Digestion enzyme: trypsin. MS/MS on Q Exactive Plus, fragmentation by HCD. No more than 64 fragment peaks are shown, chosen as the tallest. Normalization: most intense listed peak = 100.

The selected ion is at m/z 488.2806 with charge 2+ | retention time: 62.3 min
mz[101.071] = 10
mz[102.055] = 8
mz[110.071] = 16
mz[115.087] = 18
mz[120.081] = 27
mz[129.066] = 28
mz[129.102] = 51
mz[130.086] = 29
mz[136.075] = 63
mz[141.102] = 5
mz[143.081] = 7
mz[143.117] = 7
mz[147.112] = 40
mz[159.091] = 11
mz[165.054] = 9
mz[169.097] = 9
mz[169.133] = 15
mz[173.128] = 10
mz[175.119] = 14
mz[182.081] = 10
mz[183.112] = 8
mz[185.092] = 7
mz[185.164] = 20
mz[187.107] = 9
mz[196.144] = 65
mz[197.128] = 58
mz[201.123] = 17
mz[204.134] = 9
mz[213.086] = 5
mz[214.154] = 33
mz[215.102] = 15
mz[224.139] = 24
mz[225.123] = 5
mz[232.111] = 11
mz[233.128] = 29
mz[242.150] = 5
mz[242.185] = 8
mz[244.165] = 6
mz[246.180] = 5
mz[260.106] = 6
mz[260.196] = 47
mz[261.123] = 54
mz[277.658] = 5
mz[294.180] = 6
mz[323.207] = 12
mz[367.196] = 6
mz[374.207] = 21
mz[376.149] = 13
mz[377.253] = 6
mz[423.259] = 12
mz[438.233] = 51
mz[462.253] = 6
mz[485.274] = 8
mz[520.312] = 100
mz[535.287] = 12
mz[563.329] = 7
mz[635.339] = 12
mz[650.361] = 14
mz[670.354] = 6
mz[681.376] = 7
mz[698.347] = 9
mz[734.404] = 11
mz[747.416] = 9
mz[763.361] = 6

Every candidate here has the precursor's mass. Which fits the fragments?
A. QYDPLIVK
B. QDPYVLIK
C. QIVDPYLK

C; QIVDPYLK. A count of matched b and y ions gives 2 for A, 2 for B and 7 for C.

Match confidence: confident
Annotation: 520.31 (y4) | 136.08 (Imm-Y) | 261.12 (internal-PY) | 438.23 (b4-H2O) | 129.10 (y1-H2O) | 260.20 (y2) | 147.11 (y1) | 214.15 (a2) | 130.09 (y1-NH3) | 233.13 (internal-PY-CO) | 224.14 (b2-H2O) | 374.21 (internal-PYL) | 215.10 (internal-VD) | 376.15 (internal-DPY) | 423.26 (y3) | 635.34 (y5) | 323.21 (b3-H2O) | 535.29 (b5-H2O) | 734.40 (y6) | 101.07 (a1) | 698.35 (b6-H2O) | 187.11 (internal-VD-CO) | 242.19 (y2-H2O) | 185.09 (internal-DP-CO) | 213.09 (internal-DP) | 242.15 (b2) | 225.12 (b2-NH3)